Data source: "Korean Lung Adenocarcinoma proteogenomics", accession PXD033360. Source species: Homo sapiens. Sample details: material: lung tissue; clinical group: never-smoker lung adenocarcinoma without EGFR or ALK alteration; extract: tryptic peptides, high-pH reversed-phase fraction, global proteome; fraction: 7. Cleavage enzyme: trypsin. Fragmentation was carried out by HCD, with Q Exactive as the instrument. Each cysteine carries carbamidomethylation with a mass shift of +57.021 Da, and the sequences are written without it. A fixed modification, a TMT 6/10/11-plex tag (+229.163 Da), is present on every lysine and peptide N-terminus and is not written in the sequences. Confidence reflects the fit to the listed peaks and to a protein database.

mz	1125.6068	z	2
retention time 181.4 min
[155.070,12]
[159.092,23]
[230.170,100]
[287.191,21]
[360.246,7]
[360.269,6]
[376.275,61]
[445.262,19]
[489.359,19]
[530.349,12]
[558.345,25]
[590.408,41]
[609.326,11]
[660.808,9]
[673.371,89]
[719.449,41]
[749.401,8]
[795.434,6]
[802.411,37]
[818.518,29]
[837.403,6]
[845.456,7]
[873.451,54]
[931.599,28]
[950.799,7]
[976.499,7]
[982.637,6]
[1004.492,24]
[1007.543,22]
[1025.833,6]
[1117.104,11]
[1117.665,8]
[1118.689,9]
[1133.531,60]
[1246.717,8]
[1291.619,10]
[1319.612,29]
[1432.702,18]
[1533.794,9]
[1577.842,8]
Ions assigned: 376.275 (y_1), 489.359 (y_2), 590.408 (y_3), 719.449 (y_4), 818.518 (y_5), 931.599 (y_6), 1246.717 (y_8), 1577.842 (y_11), 287.191 (b_1), 445.262 (b_3), 558.345 (b_4), 673.371 (b_5), 802.411 (b_6), 873.451 (b_7), 1004.492 (b_8), 1133.531 (b_9), 1319.612 (b_10), 1432.702 (b_11), 360.246 (a_2), 530.349 (a_4), 845.456 (a_7), 976.499 (a_8), 1291.619 (a_10), 159.092 (W immonium), 230.170 (tag ion)
Proposed peptide: GTGLDEAMEWLVETLK (prob. 99%)
Modified residues: only the fixed ones
Elemental formula: C95[13C]8H166N20[15N]2O31S
Precursor error: -1.3 ppm
Share of listed intensity explained: 85%
Cleavages seen: 14 of 15
From protein: ADP-ribosylation factor-like protein 1 (ARL1, P40616)